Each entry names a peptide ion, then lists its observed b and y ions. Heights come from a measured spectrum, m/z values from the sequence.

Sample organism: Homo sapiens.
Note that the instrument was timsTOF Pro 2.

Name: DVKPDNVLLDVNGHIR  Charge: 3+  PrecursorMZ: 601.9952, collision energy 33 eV
568.333 = 100 = y10 2+
462.257 = 84 = y8 2+
731.394 = 76 = y13 2+
695.395 = 72 = y6
795.442 = 72 = y14 2+
1036.590 = 61 = y9
768.389 = 59 = b7
810.422 = 55 = y7
923.506 = 54 = y8
881.473 = 52 = b8
596.326 = 50 = y5
669.320 = 43 = b6
1109.584 = 40 = b10

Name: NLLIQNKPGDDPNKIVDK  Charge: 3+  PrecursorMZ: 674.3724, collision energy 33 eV
784.407 = 100 = y14 2+
663.357 = 96 = y12 2+
599.309 = 72 = y11 2+
897.491 = 67 = y16 2+
928.510 = 66 = y8
720.378 = 64 = y13 2+
1197.611 = 58 = y11
407.245 = 56 = y7 2+
813.483 = 55 = y7
840.949 = 55 = y15 2+
474.292 = 49 = y4
1093.600 = 46 = b10
361.208 = 34 = y3
341.218 = 32 = b3
454.302 = 25 = b4
228.134 = 10 = b2

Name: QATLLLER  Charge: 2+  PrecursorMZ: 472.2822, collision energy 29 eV
417.246 = 100 = y3
530.330 = 65 = y4
643.414 = 59 = y5
640.403 = 52 = b6
815.499 = 36 = y7
744.461 = 35 = y6
304.162 = 34 = y2
414.235 = 25 = b4

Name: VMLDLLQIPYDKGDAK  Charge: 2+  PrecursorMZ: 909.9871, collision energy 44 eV
893.436 = 100 = y8
572.311 = 74 = b5
1006.520 = 73 = y9
518.293 = 71 = y5
333.177 = 56 = y3
633.320 = 54 = y6
685.395 = 54 = b6
459.227 = 52 = b4
390.198 = 51 = y4
926.538 = 49 = b8
1475.774 = 43 = y13
1134.579 = 39 = y10
796.384 = 38 = y7
813.454 = 31 = b7
1247.663 = 31 = y11

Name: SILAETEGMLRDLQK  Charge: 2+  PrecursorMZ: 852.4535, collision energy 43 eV
1190.620 = 100 = y10
960.530 = 57 = y8
314.207 = 56 = b3
388.255 = 55 = y3
385.245 = 54 = b4
772.468 = 48 = y6
744.377 = 45 = b7
1089.572 = 44 = y9
1201.625 = 31 = b11
514.287 = 28 = b5
1390.699 = 18 = y12
1316.651 = 9 = b12

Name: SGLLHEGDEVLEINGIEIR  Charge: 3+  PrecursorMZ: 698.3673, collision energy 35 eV
943.521 = 100 = y8
1150.574 = 90 = b11
1279.616 = 81 = b12
701.394 = 79 = y6
530.330 = 78 = y4
587.351 = 57 = y5
814.478 = 44 = y7
1056.605 = 42 = y9
417.246 = 37 = y3
1037.490 = 27 = b10